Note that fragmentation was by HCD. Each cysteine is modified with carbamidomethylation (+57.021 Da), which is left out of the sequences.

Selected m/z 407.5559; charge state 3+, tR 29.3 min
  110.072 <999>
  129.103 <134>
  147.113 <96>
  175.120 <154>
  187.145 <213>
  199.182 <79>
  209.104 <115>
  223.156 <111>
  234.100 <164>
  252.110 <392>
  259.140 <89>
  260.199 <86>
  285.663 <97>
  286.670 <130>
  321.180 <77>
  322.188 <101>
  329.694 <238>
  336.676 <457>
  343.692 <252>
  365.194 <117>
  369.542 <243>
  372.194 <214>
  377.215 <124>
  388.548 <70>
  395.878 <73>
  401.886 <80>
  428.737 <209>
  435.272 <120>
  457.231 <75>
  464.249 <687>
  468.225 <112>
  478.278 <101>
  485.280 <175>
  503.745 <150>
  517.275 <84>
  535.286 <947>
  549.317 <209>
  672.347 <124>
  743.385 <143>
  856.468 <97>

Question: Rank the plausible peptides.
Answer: GGHILAHASTTR
Match probability: 0.99

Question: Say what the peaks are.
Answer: 110.072 [immonium H]; 175.120 [y1]; 209.104 [internal-AH]; 234.100 [b3-H2O]; 252.110 [b3]; 259.140 [y2-NH3]; 322.188 [internal-LAH]; 336.676 [y6^2]; 343.692 [b7^2]; 365.194 [b4]; 369.542 [y10^3]; 372.194 [y7^2]; 377.215 [y3]; 388.548 [y11^3]; 401.886 [p-NH3^3]; 428.737 [y8^2]; 435.272 [internal-HILA]; 464.249 [y4]; 478.278 [b5]; 485.280 [y9^2]; 517.275 [y5-H2O]; 535.286 [y5]; 549.317 [b6]; 672.347 [y6]; 743.385 [y7]; 856.468 [y8]